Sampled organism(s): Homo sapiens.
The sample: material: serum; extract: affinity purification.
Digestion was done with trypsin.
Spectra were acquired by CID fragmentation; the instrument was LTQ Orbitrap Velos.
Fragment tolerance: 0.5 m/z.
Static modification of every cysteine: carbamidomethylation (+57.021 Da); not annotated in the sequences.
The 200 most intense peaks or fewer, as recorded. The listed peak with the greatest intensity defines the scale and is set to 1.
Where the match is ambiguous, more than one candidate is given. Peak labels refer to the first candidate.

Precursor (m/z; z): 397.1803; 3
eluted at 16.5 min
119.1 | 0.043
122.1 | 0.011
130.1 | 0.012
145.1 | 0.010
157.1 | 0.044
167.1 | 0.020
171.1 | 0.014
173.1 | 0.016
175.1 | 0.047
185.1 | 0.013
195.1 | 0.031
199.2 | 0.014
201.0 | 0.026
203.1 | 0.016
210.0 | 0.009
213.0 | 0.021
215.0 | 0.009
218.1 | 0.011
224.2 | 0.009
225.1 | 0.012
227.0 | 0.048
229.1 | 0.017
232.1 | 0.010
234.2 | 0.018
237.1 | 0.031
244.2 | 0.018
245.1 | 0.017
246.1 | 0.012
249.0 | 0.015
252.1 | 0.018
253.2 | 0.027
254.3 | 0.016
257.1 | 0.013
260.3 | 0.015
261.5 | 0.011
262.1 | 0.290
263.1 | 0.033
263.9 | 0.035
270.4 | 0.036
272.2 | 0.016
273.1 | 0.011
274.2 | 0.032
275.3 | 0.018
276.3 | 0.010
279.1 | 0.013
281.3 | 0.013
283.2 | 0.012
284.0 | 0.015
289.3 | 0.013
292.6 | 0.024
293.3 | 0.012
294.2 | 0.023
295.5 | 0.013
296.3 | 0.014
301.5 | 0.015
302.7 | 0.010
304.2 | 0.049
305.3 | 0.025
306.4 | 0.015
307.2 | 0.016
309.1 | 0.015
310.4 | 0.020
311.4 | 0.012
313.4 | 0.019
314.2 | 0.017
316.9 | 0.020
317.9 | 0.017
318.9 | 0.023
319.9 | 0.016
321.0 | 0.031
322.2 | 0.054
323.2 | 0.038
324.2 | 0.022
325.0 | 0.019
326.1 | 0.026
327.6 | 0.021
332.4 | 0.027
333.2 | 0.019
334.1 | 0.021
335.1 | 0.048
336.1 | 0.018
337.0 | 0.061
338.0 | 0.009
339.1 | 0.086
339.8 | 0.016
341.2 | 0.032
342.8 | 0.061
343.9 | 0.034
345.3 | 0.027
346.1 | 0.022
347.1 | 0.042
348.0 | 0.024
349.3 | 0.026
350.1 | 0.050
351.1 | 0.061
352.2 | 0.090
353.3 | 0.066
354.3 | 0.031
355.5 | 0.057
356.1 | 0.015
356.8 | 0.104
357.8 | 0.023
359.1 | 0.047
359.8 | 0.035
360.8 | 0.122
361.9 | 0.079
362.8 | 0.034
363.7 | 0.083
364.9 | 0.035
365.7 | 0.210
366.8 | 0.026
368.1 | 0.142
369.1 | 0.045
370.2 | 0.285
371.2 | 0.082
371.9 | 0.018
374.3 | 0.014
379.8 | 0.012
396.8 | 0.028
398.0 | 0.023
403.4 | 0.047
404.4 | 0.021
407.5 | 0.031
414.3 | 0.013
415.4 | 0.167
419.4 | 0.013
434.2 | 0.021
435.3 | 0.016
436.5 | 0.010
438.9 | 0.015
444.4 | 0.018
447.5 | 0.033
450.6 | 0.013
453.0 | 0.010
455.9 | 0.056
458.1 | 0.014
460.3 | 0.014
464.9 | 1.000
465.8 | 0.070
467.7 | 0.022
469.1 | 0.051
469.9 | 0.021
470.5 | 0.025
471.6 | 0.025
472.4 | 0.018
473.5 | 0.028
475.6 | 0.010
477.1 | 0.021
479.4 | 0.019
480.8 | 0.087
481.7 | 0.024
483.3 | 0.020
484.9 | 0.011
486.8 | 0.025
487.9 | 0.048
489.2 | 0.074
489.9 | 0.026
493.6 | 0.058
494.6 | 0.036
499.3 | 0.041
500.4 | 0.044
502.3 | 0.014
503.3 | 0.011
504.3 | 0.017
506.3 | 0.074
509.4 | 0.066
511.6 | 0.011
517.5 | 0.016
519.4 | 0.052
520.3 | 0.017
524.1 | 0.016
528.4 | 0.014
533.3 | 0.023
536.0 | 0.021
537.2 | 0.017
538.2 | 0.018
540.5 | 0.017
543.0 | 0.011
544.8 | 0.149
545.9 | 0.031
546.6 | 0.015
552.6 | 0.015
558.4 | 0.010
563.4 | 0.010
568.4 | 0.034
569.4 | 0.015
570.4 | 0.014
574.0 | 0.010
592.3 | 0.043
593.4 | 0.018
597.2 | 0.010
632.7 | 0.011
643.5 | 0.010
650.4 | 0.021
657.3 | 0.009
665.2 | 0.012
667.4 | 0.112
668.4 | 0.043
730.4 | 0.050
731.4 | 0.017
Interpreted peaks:
* 175.1 = y1
* 506.3 = y4
* 730.4 = y6
* 365.7 = y6++
* 415.4 = y7++
* 544.8 = y9++
* 363.7 = y9+++
* 356.8 = y6-H2O++
* 262.1 = y2 or b2
* 464.9 = y8++ or b8++
* 731.4 = y6 M+1
Best match: TCVVSHEDSR
Reliability: confident
Next best: none found
Mods: only the fixed ones; Calculated mass: 1188.5193 Da; Backbone bonds with an ion: 5 of 9